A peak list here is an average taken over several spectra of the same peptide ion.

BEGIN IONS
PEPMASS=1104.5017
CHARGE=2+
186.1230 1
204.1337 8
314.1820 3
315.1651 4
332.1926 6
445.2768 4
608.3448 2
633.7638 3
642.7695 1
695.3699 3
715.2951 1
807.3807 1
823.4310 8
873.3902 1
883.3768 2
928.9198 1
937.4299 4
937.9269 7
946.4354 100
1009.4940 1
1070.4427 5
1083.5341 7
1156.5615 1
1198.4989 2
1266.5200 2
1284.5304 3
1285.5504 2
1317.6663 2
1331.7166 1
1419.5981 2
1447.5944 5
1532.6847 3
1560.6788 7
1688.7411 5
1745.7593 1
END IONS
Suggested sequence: C(cam)RFMGRDEFADGASYLQGK (0.99)
Modified residues: carbamidomethylation on C1
Formula: C94H142N28O30S2
Theoretical neutral mass: 2206.9888 Da
Taxon: Escherichia coli
Order not fixed by the main ion series: C1-R2, F3-M4, G5-E8, A10-D11, G12-A13, G18-K19
Peak labels: 946.4354 y17++; 204.1337 y2+; 823.4310 y8+; 937.9269 y17-NH3++; 332.1926 y3+; 445.2768 y4+; 315.1651 y3-NH3+; 937.4299 y17-H2O++; 314.1820 y3-H2O+; 695.3699 y6+; 608.3448 y5+; 807.3807 y15++; 186.1230 y2-H2O+; 1009.4940 y10+; 1156.5615 y11+

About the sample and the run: The sample comes from Escherichia coli. Fragmentation was done with HCD.